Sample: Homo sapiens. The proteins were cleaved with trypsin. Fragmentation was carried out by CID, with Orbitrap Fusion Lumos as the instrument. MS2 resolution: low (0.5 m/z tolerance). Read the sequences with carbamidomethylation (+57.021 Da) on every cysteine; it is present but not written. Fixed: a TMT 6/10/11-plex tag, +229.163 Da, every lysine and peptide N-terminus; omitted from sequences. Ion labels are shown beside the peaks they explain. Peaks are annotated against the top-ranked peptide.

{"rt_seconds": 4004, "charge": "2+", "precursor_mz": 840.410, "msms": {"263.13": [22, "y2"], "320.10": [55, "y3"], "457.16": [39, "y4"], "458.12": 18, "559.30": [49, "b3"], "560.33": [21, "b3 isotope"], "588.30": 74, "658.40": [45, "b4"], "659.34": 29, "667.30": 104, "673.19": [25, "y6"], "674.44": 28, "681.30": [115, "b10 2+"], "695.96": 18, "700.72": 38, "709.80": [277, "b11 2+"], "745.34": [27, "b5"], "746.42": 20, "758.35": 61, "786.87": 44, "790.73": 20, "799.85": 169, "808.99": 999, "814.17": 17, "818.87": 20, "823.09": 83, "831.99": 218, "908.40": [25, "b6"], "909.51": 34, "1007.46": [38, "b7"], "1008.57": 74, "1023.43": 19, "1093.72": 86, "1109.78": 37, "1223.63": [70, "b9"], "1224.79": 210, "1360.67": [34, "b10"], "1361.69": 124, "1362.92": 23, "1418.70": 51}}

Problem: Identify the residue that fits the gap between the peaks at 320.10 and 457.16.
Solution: Subtraction gives 137.06, which matches the residue mass of histidine (H) (137.06).

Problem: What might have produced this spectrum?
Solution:
1) SLEVSYVTDHGPM(+15.99) | 99%

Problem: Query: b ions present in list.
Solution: b3, b4, b5, b6, b7, b9, b10 and b11.

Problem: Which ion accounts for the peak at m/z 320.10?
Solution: m/z 320.10 is identified as y3, representing the last 3 residues (GPM), charge 1+.

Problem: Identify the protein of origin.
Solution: Immunoglobulin delta heavy chain (P0DOX3), residues 500 to 512; the same sequence is also encoded elsewhere (other genes: 1).

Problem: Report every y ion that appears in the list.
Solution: y2, y3, y4 and y6.